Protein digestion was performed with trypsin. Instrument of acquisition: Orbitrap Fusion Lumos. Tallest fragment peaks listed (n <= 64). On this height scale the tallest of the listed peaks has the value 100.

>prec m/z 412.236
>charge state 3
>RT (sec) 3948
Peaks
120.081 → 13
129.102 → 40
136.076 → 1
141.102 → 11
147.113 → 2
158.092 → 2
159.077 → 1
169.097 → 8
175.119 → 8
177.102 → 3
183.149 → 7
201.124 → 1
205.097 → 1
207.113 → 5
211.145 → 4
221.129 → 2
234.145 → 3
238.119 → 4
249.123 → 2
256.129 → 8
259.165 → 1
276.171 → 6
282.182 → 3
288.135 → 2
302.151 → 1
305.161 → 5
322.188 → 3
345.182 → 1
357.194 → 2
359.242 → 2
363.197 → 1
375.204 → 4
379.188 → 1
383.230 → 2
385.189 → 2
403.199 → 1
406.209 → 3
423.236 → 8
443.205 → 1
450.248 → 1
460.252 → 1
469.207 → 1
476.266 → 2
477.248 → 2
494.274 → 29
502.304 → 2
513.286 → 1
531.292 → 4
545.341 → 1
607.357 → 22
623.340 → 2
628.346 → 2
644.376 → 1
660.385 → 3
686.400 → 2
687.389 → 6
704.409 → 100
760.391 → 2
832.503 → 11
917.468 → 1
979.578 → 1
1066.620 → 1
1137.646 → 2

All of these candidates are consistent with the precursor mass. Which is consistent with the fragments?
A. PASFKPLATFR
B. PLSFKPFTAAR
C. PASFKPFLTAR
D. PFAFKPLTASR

A, that is, PASFKPLATFR. Number of matched b and y ions: 14 for A, 3 for B, 12 for C and 3 for D.

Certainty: high, 99%
Labelled peaks: 704.409 y6 | 494.274 y4 | 607.357 y5 | 120.081 imm F | 141.102 a2 | 832.503 y7 | 169.097 b2 | 256.129 b3 | 175.119 y1 | 423.236 y3 | 183.149 int(PL-CO) | 276.171 int(FK) | 687.389 y6-NH3 | 305.161 y2-NH3 | 238.119 b3-H2O | 211.145 int(PL) | 375.204 a4 | 531.292 b5 | 282.182 int(PLA) | 322.188 y2 | 406.209 y3-NH3 | 686.400 y6-H2O | 158.092 y1-NH3 | 477.248 y4-NH3 | 628.346 b6 | 476.266 y4-H2O | 1137.646 y10 | 383.230 int(PLAT) | 385.189 b4-H2O | 249.123 int(TF) | 221.129 int(TF-CO) | 403.199 b4 | 979.578 y8 | 159.077 int(AS) | 513.286 b5-H2O